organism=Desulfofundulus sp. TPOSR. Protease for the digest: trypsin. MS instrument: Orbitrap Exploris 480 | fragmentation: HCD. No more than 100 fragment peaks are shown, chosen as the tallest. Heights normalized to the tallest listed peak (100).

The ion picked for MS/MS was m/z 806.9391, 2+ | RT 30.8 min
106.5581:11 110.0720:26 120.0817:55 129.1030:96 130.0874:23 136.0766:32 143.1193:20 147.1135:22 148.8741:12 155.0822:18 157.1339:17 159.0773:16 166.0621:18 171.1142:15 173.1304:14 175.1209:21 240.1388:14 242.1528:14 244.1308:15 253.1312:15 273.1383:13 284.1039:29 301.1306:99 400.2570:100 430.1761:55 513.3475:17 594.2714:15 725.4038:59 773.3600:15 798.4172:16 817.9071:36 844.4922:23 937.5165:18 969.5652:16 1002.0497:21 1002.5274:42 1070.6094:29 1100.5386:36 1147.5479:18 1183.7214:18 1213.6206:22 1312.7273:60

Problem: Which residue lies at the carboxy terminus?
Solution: Residue: lysine (K).

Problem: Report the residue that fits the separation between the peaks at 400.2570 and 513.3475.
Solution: Observed difference: 113.0905. Matching residue: leucine or isoleucine (L/I). Residue mass: 113.0841.

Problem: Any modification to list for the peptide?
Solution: No, nothing to report.

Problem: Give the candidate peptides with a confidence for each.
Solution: YHELTELDVLPGVK
Certainty: 0.99

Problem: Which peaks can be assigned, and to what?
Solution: 400.26 -> y4, 301.13 -> b2, 129.10 -> y1-H2O, 1312.73 -> y12, 725.40 -> y13++, 430.18 -> b3, 1100.54 -> b9, 136.08 -> immonium Y, 1070.61 -> y10, 110.07 -> immonium H, 130.09 -> y1-NH3, 1213.62 -> b10, 147.11 -> y1, 155.08 -> int(PG), 513.35 -> y5, 969.57 -> y9, 798.42 -> prec-NH3++, 773.36 -> b6, 273.14 -> a2

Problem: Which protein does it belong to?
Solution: DNA mismatch repair protein MutS (mutS, A0A1M6BMV7, Desulfofundulus thermosubterraneus), residues 731 to 744.

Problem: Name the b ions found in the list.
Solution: b2, b3, b6, b9 and b10.